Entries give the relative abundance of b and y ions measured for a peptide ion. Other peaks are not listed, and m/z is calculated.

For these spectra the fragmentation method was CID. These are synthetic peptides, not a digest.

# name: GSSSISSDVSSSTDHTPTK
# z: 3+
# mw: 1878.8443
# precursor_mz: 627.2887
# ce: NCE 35
Mass      intensity label
-----------------------------
319.125   0.010     b4
345.213   0.020     y3
432.209   0.071     b5
487.233   0.020     y9²⁺
519.241   0.020     b6
530.749   0.020     y10²⁺
580.283   0.030     y11²⁺
583.320   0.010     y5
606.273   0.020     b7
637.797   0.020     y12²⁺
681.313   0.151     y13²⁺
724.829   1.000     y14²⁺
768.326   0.061     b16²⁺
781.371   0.232     y15²⁺
824.887   0.192     y16²⁺
868.403   0.202     y17²⁺
$$$$

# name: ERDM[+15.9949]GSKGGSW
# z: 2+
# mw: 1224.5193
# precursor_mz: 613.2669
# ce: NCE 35
Mass      intensity label
-----------------------------
205.097   0.227     y1
286.151   0.136     b2
292.129   0.273     y2
401.178   0.727     b3
413.182   0.045     y8²⁺
467.706   0.091     b9²⁺
511.222   0.409     b10²⁺
534.267   0.227     y5
548.746   1.000     y10²⁺
605.235   0.136     b5
678.321   0.045     y7
692.267   0.273     b6
820.362   0.500     b7
825.356   0.545     y8
877.383   0.091     b8
934.405   0.091     b9
940.383   0.045     y9
$$$$

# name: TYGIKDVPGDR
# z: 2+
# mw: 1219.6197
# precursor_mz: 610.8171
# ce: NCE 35
Mass      intensity label
-----------------------------
175.119   0.070     y1
265.118   0.280     b2
272.148   0.010     y5²⁺
322.140   0.560     b3
347.167   0.030     y3
389.211   0.020     b7²⁺
393.709   0.190     y7²⁺
435.224   0.160     b4
444.220   0.750     y4
450.251   0.050     y8²⁺
478.762   0.840     y9²⁺
543.289   1.000     y5
560.293   0.180     y10²⁺
563.319   0.040     b5
658.315   0.970     y6
678.346   0.370     b6
777.414   0.310     b7
786.410   0.910     y7
899.495   0.060     y8
956.516   0.290     y9
1046.515  0.200     b10
$$$$

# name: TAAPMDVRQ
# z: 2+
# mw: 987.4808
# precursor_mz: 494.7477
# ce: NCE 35
Mass      intensity label
-----------------------------
147.076   0.110     y1
173.092   0.190     b2
244.129   0.340     b3
303.178   0.080     y2
373.187   0.890     y6²⁺
402.246   0.160     y3
408.705   0.830     y7²⁺
421.713   0.050     b8²⁺
444.224   0.150     y8²⁺
472.222   0.270     b5
517.273   0.030     y4
587.249   0.050     b6
648.313   0.010     y5
686.318   0.070     b7
745.366   1.000     y6
816.403   0.200     y7
842.419   0.110     b8
$$$$

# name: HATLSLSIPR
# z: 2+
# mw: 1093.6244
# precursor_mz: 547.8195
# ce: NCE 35
Mass      intensity label
-----------------------------
209.103   0.489     b2
272.172   0.085     y2
310.151   0.085     b3
385.256   0.064     y3
423.235   0.043     b4
472.288   0.128     y4
510.267   0.043     b5
585.372   0.106     y5
623.351   0.043     b6
672.404   0.255     y6
710.383   0.021     b7
785.488   0.277     y7
823.467   0.043     b8
886.536   1.000     y8
957.573   0.255     y9
$$$$

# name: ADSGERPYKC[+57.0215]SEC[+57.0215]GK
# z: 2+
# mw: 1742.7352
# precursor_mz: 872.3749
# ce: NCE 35
Mass      intensity label
-----------------------------
364.165   0.050     y3
580.240   0.040     y5
616.269   0.070     b6
642.795   0.070     y10²⁺
690.796   0.020     b12²⁺
707.316   0.010     y11²⁺
740.270   0.070     y6
770.811   0.130     b13²⁺
779.343   1.000     y13²⁺
799.322   0.030     b14²⁺
876.385   0.010     b8
1004.480  0.060     b9
1128.481  0.060     y9
1164.510  0.020     b10
1380.585  0.050     b12
$$$$

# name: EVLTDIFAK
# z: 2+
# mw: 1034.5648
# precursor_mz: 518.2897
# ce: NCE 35
Mass      intensity label
-----------------------------
147.113   0.020     y1
218.150   0.100     y2
229.118   0.090     b2
297.168   0.010     y5²⁺
342.202   0.030     b3
347.692   0.010     y6²⁺
365.218   0.550     y3
404.234   0.750     y7²⁺
443.250   0.020     b4
478.302   0.260     y4
593.329   0.990     y5
671.361   0.010     b6
694.377   1.000     y6
807.461   0.430     y7
$$$$

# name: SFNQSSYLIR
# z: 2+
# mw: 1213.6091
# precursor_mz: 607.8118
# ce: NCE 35
Mass      intensity label
-----------------------------
175.119   0.060     y1
235.108   0.150     b2
288.203   0.200     y2
349.151   0.050     b3
401.287   0.230     y3
477.209   0.220     b4
490.762   1.000     y8²⁺
564.241   0.440     b5
651.273   0.440     b6
738.414   0.860     y6
814.337   0.050     b7
866.473   0.320     y7
927.421   0.100     b8
980.516   0.540     y8
1040.505  0.250     b9
$$$$

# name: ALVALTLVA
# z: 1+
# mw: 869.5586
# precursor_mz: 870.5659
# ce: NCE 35
Mass      intensity label
-----------------------------
468.318   0.030     b5
569.366   0.070     b6
682.450   0.380     b7
781.518   1.000     b8
$$$$

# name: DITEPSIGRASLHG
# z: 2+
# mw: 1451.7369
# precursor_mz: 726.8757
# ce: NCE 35
Mass      intensity label
-----------------------------
213.098   0.047     y2
229.118   0.031     b2
326.182   0.016     y3
330.166   0.047     b3
413.214   0.031     y4
449.249   0.016     y9²⁺
459.209   0.031     b4
484.251   0.031     y5
497.775   0.531     y10²⁺
556.261   0.031     b5
562.296   0.078     y11²⁺
564.288   0.016     b11²⁺
612.820   0.359     y12²⁺
640.353   0.078     y6
643.293   0.078     b6
669.362   0.328     y13²⁺
689.360   0.453     b13²⁺
697.374   0.234     y7
810.458   0.062     y8
813.399   0.016     b8
897.490   0.094     y9
969.500   0.047     b9
994.543   1.000     y10
1040.537  0.047     b10
1123.585  0.062     y11
1127.569  0.062     b11
1224.633  0.047     y12
1240.653  0.266     b12
$$$$